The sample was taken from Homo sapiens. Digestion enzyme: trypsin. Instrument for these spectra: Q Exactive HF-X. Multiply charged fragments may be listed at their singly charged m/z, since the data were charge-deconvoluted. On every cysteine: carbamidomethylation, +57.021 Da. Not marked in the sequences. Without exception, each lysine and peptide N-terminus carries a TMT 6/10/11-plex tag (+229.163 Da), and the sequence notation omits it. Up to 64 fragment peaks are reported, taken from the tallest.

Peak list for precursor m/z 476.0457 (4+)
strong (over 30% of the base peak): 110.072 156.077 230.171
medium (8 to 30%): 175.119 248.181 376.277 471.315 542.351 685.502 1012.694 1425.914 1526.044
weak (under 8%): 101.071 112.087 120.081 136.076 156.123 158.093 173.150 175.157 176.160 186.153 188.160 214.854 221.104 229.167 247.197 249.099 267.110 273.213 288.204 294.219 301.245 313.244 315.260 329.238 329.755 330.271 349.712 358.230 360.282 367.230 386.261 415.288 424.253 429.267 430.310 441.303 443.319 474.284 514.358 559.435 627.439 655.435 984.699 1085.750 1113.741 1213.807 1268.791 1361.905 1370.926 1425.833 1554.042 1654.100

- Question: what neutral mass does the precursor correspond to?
  With 1.00728 as the proton mass, (m/z − 1.00728) × 4 = 1900.154 Da.

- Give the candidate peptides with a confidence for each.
  1) LQALKTM(ox)KQH: secure, 99%

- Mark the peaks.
  101.071: immonium Q, 110.072: immonium H, 156.077: y1+, 230.171: intact tag, 267.110: y2-NH3+, 315.260: a1+, 443.319: a2+, 471.315: b2+, 514.358: a3+, 542.351: b3+, 627.439: a4+, 655.435: b4+, 984.699: a5+, 1012.694: b5+, 1085.750: a6+, 1113.741: b6+, 1554.042: b8-CH4SO+

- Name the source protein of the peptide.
  CAAX prenyl protease 1 homolog (ZMPSTE24, O75844), residues 466 to 475.

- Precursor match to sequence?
  The m/z calculates to 476.0457, so the error is 0.0 ppm.